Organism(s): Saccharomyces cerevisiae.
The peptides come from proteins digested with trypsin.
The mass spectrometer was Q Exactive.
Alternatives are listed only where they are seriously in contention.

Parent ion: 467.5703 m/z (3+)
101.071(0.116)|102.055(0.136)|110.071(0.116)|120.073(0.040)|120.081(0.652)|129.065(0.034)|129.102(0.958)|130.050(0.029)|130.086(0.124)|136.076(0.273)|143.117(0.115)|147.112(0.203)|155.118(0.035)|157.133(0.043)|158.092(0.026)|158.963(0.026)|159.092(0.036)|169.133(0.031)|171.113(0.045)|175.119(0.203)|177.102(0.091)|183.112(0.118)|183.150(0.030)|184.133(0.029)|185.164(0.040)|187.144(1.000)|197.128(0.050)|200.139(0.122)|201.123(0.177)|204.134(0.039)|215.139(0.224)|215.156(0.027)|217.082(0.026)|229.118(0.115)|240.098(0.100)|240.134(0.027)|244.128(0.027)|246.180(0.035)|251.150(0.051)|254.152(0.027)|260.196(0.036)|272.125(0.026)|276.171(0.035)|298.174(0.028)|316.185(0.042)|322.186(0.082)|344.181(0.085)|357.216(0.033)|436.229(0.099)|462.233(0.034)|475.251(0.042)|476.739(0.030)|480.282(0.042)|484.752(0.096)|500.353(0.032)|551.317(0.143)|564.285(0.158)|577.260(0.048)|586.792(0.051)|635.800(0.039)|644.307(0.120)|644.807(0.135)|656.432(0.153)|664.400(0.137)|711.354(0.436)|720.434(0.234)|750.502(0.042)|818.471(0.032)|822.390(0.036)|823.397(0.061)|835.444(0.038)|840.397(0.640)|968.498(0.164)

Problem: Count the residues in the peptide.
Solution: 11 residues long.

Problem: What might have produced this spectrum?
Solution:
* IDGFKEFQNFR (99%)

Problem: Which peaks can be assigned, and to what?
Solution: immonium Q (101.071) | immonium E (102.055) | immonium F (120.081) | y1-NH3 (158.092) | y1 (175.119) | a2 (201.123) | b2 (229.118) | y2 (322.186) | y3 (436.229) | int(GFKE) (462.233) | y7++ (484.752) | y4 (564.285) | y9++ (586.792) | y10-NH3++ (635.800) | y10++ (644.307) | y10++ isotope (644.807) | y5 (711.354) | y6-H2O (822.390) | y6 (840.397) | y7 (968.498)

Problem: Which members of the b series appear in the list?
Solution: b2.

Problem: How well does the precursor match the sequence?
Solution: The calculated value is m/z 467.5701, and the resulting error is +0.4 ppm.